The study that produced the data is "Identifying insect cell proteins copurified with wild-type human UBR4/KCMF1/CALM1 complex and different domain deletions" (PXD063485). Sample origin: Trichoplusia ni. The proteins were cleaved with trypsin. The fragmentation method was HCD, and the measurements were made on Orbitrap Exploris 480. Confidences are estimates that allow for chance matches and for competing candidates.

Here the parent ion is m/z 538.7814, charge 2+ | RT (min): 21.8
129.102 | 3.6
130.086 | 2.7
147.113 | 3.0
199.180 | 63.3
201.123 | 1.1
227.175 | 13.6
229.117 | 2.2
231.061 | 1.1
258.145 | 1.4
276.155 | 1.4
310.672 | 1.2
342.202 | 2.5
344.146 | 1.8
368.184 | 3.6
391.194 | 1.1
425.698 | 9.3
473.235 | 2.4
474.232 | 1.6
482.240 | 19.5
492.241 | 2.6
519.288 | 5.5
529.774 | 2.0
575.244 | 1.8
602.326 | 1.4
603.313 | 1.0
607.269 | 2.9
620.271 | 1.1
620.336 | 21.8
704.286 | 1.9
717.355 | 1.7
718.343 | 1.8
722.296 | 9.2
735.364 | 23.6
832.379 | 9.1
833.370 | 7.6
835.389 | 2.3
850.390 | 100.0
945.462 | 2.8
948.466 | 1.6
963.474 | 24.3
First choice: LLDDTSREK
Confidence: 99%
Formula: C44H77N13O18
Monoisotopic mass: 1075.5510 Da
Matched intensity: 93%
Protein: Lamin-C-like (LOC113501742, A0A7E5WDM1)
Residues: 116-124
Precursor neutral mass: 1075.548 Da
Residues the ladder does not order: S6-R7
What each peak is: 147.113 y1 +K | 276.155 y2 +E | 519.288 y4 +SR | 620.336 y5 +T | 310.672 y5^2 | 735.364 y6 +D | 368.184 y6^2 | 850.390 y7 +D | 425.698 y7^2 | 963.474 y8 +L | 482.240 y8^2 | 227.175 b2 +LL | 342.202 b3 +D | 129.102 y1-18 | 130.086 y1-17 | 258.145 y2-18 | 602.326 y5-18 | 603.313 y5-17 | 717.355 y6-18 | 718.343 y6-17 | 832.379 y7-18 | 833.370 y7-17 | 945.462 y8-18 | 473.235 y8-18^2 | 199.180 a2 | 529.774 p-18^2 | 201.123 int. LD-28 | 229.117 int. LD | 231.061 int. DD | 344.146 int. LDD | 474.232 int. TSRE